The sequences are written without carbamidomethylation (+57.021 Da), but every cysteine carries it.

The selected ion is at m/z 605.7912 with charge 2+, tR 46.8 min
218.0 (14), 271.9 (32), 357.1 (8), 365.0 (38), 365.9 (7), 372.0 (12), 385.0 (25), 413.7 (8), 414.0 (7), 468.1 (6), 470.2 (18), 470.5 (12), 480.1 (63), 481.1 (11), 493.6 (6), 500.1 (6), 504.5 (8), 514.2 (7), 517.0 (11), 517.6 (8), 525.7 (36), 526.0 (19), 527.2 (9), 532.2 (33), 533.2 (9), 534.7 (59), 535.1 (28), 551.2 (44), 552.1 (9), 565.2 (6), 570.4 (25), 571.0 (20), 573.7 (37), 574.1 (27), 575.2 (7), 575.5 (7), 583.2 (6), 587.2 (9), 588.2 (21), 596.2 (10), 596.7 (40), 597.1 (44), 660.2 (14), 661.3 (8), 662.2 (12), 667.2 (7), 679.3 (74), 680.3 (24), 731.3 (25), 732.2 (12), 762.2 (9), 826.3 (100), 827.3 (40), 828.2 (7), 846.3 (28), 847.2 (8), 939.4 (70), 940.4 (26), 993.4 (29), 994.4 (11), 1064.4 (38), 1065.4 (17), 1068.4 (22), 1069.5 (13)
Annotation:
| m/z | ion |
|---|---|
| 218.0 | y2 |
| 365.0 | y3 |
| 480.1 | y4 |
| 551.2 | y5 |
| 679.3 | y6 |
| 826.3 | y7 |
| 413.7 | y7++ |
| 939.4 | y8 |
| 470.2 | y8++ |
| 1068.4 | y9 |
| 534.7 | y9++ |
| 570.4 | y10++ |
| 271.9 | b3 |
| 385.0 | b4 |
| 532.2 | b5 |
| 660.2 | b6 |
| 731.3 | b7 |
| 846.3 | b8 |
| 993.4 | b9 |
| 1064.4 | b10 |
| 662.2 | y6-NH3 |
| 514.2 | b5-H2O |
| 357.1 | a4 |
| 597.1 | parent-H2O++ |
| 365.9 | y3 iso1 |
| 481.1 | y4 iso1 |
| 552.1 | y5 iso1 |
| 680.3 | y6 iso1 |
| 732.2 | b7 iso1 |
| 827.3 | y7 iso1 |
| 847.2 | b8 iso1 |
| 940.4 | y8 iso1 |
| 994.4 | b9 iso1 |
| 1065.4 | b10 iso1 |
| 1069.5 | y9 iso1 |
Match: AAELM(+15.99)QADFAK (confidence 0.99)
Formula: C52H83N13O18S; Theoretical neutral mass: 1209.5700 Da; Share of listed intensity explained: 72%; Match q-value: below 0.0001; Order not shown by the fragments: none

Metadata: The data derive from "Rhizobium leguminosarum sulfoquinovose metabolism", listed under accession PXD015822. Sample origin: Rhizobium cf. leguminosarum. The study examines how Rhizobium leguminosarum metabolises sulfoquinovose by comparing whole-cell proteomes of cultures grown with and without sulfoquinovose. Five biological replicates per growth condition were analysed by label-free quantification. Experimental condition: material: whole cell lysate; treatment: sulfoquinovose. Proteolytic enzyme: trypsin. The spectra come from LTQ Orbitrap Elite, and fragmentation was by CID. Expect fragment mass errors of up to 0.5 m/z.